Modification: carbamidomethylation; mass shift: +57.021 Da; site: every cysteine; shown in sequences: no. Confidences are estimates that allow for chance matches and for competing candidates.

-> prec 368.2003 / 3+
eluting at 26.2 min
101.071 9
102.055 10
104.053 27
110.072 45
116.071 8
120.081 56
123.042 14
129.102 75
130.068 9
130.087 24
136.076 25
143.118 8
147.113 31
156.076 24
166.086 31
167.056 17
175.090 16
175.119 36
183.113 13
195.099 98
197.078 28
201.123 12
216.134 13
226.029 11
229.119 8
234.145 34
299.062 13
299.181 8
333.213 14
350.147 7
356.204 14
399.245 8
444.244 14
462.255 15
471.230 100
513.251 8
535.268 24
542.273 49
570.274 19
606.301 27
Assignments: 102.055 (imm. E), 129.102 (y(1)-H2O), 130.087 (y(1)-NH3), 147.113 (y(1)), 216.134 (y(2)-H2O), 234.145 (y(2)), 299.181 (b(3)), 333.213 (y(3)), 356.204 (b(4)), 444.244 (y(4)-H2O), 462.255 (y(4)), 471.230 (b(5)), 542.273 (b(6))
Best candidate: RAAGDAVEVSK - 99%
Elemental formula: C45H79N15O17; Calculated mass: 1101.5778 Da; Error: +1.1 ppm; Bond coverage: 8 of 10; Species: Arabidopsis thaliana; Measured neutral mass: 1101.579 Da; Residues whose order the peaks leave open: R1-A3

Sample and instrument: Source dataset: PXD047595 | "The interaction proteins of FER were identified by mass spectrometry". The sample was sourced from Arabidopsis thaliana. Conditions of this sample: genotype: FER-GFP transgenic; treatment: FER-GFP pull-down. For digestion, trypsin was used. Recorded with HCD fragmentation (instrument: Q Exactive Plus).